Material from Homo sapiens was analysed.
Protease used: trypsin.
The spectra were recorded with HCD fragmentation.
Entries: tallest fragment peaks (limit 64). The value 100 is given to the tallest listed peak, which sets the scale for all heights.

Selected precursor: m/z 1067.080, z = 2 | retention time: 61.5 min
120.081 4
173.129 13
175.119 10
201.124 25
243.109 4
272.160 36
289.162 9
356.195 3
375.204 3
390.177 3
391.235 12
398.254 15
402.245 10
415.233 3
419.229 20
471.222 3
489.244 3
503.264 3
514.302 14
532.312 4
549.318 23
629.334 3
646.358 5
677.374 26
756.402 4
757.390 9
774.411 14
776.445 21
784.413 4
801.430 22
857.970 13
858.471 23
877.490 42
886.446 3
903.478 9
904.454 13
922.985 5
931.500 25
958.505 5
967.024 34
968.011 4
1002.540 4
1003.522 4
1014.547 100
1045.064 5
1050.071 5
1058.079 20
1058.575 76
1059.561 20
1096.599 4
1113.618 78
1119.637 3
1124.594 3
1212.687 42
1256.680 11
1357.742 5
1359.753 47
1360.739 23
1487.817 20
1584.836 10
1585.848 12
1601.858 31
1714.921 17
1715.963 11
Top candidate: TVAFLNQFVVHTVQFLNR, 99%
Modified residues: none
Explained intensity: 89%
From protein: WASH complex subunit 3 (WASHC3, Q9Y3C0)
Neutral mass: 2132.145 Da
Order taken from the database: T1-V2
Peak labels:
ion	m/z
immonium F	120.081
a2	173.129
y1	175.119
b2	201.124
internal NQ	243.109
b3	272.160
y2	289.162
internal LNQ	356.195
internal FLN	375.204
internal NQF	390.177
a4	391.235
y3	402.245
b4	419.229
internal NQFV	489.244
internal FLNQ	503.264
b5-H2O	514.302
b5	532.312
y4	549.318
b6-NH3	629.334
b6	646.358
y5	677.374
b7-H2O	756.402
b7-NH3	757.390
b7	774.411
y6	776.445
b14-NH3²⁺	784.413
y13²⁺	801.430
y14²⁺	857.970
y14²⁺ isotope	858.471
y7	877.490
b8-H2O	903.478
b8-NH3	904.454
y15-NH3²⁺	922.985
y15²⁺	931.500
y16-NH3²⁺	958.505
y16²⁺	967.024
b9-H2O	1002.540
b9-NH3	1003.522
y8	1014.547
precursor-H2O²⁺	1058.079
precursor-NH3²⁺	1058.575
y9-NH3	1096.599
y9	1113.618
y10	1212.687
b11	1256.680
b12	1357.742
y11	1359.753
y12	1487.817
y13	1601.858
y14	1714.921